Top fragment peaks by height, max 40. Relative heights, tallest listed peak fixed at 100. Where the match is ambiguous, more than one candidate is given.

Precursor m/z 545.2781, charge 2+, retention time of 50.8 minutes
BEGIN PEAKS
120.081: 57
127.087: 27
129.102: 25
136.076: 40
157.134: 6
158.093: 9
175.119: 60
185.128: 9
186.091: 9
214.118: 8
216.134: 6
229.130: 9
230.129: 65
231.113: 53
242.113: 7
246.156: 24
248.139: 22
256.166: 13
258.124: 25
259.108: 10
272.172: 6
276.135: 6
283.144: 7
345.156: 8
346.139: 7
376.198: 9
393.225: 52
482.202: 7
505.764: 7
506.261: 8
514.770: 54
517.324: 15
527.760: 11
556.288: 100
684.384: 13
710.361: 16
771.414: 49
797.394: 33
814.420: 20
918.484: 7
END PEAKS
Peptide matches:
* QFSK[+43.0058]YFAR: very likely, 90%
PTMs: carbamylation on K4
Molecular formula: C51H72N14O13
Calculated monoisotopic mass: 1088.5403 Da
Cleavages seen: 5 of 7
Stretches of unproven order: Q1-F2, S3-K4
Assigned peaks: 556.288 = y4, 175.119 = y1, 120.081 = Imm-F, 393.225 = y3, 136.076 = Imm-Y, 797.394 = y6-NH3, 258.124 = b2-H2O, 246.156 = y2, 248.139 = a2, 814.420 = y6, 710.361 = y5-NH3, 259.108 = b2-NH3, 229.130 = y2-NH3, 158.093 = y1-NH3, 376.198 = y3-NH3, 345.156 = b3-H2O, 346.139 = b3-NH3, 276.135 = b2

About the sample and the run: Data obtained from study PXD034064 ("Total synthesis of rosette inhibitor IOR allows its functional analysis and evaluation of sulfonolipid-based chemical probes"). The study examines the function and protein binding partners of the bacterial sulfonolipid IOR-1A, an inhibitor of rosette formation in the choanoflagellate Salpingoeca rosetta. Synthetic photoaffinity IOR probes were applied to live cells or lysates of S. rosetta and of the bacteria Algoriphagus machipongonensis and Echinicola pacifica. After UV crosslinking, probe-bound proteins were enriched and identified by chemical proteomics. The protein sample was treated with trypsin for digestion.